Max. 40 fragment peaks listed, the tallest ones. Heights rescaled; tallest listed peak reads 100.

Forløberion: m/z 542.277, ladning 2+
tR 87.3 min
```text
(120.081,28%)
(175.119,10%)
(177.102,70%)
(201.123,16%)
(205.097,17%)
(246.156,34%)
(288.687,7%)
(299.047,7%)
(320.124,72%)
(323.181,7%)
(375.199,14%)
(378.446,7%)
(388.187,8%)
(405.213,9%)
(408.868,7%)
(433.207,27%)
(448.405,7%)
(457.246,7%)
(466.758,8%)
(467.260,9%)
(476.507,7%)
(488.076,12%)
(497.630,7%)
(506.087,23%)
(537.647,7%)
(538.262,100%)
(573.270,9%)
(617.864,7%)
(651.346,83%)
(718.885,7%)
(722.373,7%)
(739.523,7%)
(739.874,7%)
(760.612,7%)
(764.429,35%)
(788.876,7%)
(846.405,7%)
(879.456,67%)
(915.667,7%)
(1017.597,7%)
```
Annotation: 175.119 y1 +R | 246.156 y2 +A | 375.199 y3 +E | 538.262 y4 +Y | 651.346 y5 +I | 764.429 y6 +L | 879.456 y7 +D | 205.097 b2 +GF | 320.124 b3 +D | 433.207 b4 +L | 177.102 a2 | 405.213 a4 | 120.081 imm(F)
Possible identities:
- GFDLIYEAR [very high]
PTMs: none
Matched intensity: 72%
Bonds covered: 7 of 8
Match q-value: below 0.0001
Species: Chlamydomonas reinhardtii
Measured neutral mass: 1082.539 Da

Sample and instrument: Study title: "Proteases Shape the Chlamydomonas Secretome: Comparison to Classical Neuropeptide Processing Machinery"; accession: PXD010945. Material from Chlamydomonas reinhardtii was analysed. Sample conditions: material: soluble secretome of mating gametes; extract: SDS-PAGE gel slice, tryptic digest. The proteins were cleaved with trypsin. Mass spectrometer: Orbitrap Fusion.